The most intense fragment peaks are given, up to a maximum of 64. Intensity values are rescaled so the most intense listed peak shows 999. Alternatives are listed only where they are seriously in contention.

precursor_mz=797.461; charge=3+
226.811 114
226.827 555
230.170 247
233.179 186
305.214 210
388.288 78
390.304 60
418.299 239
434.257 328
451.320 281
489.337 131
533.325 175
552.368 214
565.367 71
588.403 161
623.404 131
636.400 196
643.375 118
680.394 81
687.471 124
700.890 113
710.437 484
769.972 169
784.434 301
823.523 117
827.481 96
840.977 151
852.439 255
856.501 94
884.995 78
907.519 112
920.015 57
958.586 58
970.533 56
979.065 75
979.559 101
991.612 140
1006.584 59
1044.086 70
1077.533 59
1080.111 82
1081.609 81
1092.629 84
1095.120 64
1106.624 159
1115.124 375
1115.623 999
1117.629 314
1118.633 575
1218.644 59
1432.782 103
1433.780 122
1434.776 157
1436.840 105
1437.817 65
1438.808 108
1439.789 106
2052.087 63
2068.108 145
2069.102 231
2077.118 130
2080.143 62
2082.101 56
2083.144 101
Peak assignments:
y1: 451.320
y2: 552.368
y3: 623.404
y4: 710.437
y5: 823.523
y7: 991.612
y9++: 769.972
y10++: 827.481
y13++: 979.065
b1: 434.257
b2: 533.325
b3: 680.394
b5: 852.439
b9++: 784.434
b10++: 840.977
b12++: 920.015
b13++: 970.533
cleaved tag: 305.214
y13++ isotope: 979.559
Putative peptide: (tmtpro)-EVFGDK(tmtpro)S(fo)PAISATK(tmtpro)
Certainty: highly likely
Mods: a TMTpro tag on the N-terminus, a TMTpro tag on K6, formylation on S7 and a TMTpro tag on K14; Calculated mass: 2389.3675 Da; Bonds covered: 11 of 13; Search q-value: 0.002; Measured neutral mass: 2389.361 Da

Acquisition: The proteins underwent trypsin digestion. The instrument was Orbitrap Fusion Lumos.